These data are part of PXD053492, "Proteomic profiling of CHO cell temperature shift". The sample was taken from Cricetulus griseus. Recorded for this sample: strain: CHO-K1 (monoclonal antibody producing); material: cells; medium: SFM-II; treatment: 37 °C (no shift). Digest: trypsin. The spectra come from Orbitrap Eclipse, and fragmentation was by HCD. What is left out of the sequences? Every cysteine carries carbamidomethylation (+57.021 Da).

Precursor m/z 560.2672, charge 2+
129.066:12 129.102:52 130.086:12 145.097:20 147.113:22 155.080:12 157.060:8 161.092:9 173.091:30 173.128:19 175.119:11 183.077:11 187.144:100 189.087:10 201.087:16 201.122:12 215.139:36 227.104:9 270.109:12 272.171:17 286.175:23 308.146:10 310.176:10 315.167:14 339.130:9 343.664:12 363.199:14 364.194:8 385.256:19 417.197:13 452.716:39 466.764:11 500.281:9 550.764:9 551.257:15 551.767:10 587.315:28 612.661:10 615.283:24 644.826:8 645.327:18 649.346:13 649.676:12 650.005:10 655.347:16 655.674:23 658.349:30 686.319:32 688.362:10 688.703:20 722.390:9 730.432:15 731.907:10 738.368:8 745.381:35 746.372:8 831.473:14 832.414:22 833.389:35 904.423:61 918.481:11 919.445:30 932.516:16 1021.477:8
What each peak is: y7 (745.381), a2 (173.091), y9 (919.445), y6 (658.349), y5 (587.315), y8 (832.414), y3 (385.256), y2 (272.171), b2 (201.087), precursor-18^2 (551.257), b3-18 (270.109), b2-18 (183.077), y1 (175.119), y4 (500.281), y7-18^2 (364.194)
Best candidate: EASSSASDLPR (prob. 0.99)
Mods: none
Precursor mass error: -0.5 ppm
Explained intensity: 25%
Bond coverage: 9 of 10
Measured neutral mass: 1118.520 Da
Stretches of unproven order: E1-A2